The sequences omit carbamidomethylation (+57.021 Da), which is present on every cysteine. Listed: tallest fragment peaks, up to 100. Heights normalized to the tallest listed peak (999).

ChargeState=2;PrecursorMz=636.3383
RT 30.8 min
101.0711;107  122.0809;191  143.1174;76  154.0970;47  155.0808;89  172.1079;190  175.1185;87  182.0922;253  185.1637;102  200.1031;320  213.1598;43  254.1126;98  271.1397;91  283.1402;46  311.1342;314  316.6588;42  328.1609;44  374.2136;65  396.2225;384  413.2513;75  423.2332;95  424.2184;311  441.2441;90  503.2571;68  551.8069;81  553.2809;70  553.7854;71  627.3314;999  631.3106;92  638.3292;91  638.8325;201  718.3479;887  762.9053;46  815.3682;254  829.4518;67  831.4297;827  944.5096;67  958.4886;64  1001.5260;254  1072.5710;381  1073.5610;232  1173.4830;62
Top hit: QAAGIISQEAQR
Confidence: high
Chemical formula: C52H90N18O19
Calculated monoisotopic mass: 1270.6630 Da
Matched intensity: 72%
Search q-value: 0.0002
Organism: Synechocystis sp.
Measured neutral mass: 1270.662 Da
Peak assignments: 101.0711 a1 | 172.1079 a2 | 175.1185 y1 | 182.0922 b2-H2O | 200.1031 b2 | 254.1126 b3-NH3 | 271.1397 b3 | 311.1342 b4-NH3 | 328.1609 b4 | 374.2136 y3 | 413.2513 a5 | 423.2332 b5-H2O | 424.2184 b5-NH3 | 441.2441 b5 | 503.2571 y4 | 627.3314 parent-H2O^2 | 631.3106 y5 | 718.3479 y6 | 831.4297 y7 | 944.5096 y8 | 1001.5260 y9 | 1072.5710 y10

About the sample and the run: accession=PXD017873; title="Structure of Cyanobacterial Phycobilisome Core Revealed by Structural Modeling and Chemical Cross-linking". Biological source: Synechocystis sp. PCC 6803 substr. GT-S. The study aims to model the structure of the cyanobacterial phycobilisome core and its coupling to the photosystems. Isolated phycobilisome core preparations were cross-linked with an isotope-coded cross-linker, and the cross-links were identified by mass spectrometry. The cross-link restraints were combined with homology modeling. Protein digestion was performed with trypsin. The experiment used Q Exactive HF as its mass spectrometer.